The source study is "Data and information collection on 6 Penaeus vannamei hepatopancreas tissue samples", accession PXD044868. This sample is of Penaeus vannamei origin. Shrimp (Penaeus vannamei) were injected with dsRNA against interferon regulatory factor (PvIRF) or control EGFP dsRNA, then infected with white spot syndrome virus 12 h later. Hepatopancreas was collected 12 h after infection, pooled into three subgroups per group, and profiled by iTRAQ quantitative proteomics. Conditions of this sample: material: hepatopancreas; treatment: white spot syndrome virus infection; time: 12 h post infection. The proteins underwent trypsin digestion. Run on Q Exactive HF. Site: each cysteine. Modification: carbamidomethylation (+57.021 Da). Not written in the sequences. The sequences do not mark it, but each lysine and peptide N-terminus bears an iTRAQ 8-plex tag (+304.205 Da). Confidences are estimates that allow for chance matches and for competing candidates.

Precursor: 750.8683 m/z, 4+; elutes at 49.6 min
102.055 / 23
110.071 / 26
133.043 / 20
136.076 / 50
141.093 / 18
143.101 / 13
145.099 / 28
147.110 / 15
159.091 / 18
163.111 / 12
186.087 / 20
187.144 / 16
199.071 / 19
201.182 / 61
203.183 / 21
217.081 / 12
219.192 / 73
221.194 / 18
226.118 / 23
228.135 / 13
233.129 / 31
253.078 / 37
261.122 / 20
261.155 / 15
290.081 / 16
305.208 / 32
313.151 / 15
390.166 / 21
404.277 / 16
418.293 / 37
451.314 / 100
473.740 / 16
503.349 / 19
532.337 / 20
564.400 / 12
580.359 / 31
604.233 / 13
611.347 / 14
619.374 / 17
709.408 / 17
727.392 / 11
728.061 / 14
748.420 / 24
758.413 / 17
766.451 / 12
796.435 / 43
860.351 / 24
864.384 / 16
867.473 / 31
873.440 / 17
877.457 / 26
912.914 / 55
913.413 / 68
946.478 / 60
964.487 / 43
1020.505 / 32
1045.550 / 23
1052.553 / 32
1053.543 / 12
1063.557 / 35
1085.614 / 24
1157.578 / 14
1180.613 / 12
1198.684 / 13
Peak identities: y1 (451.314), y2 (611.347), y3 (758.413), y4 (873.440), y5 (1020.505), y6 (1157.578), y10^2 (864.384), y11^2 (912.914), b1 (418.293), b2 (532.337), b3 (619.374), b4 (748.420), b5 (877.457), b6 (964.487), b7 (1063.557), b6-18 (946.478), b7-18 (1045.550), PYE internal (390.166), imm. E (102.055), imm. H (110.071), imm. C(cam) (133.043), imm. Y (136.076), y11^2 isotope (913.413)
ID: LNSEESVIPYEYDHFDFCK (almost certain, 99%)
Molecular formula: C122[13C]14H198N30[15N]2O42S
Mass error: -1.1 ppm
Protein match: Transmembrane 9 superfamily member (C7M84_013573, A0A423SVY9)
Protein positions: 77-95
Measured neutral mass: 2999.444 Da
Order not fixed by the main ion series: Y10-D13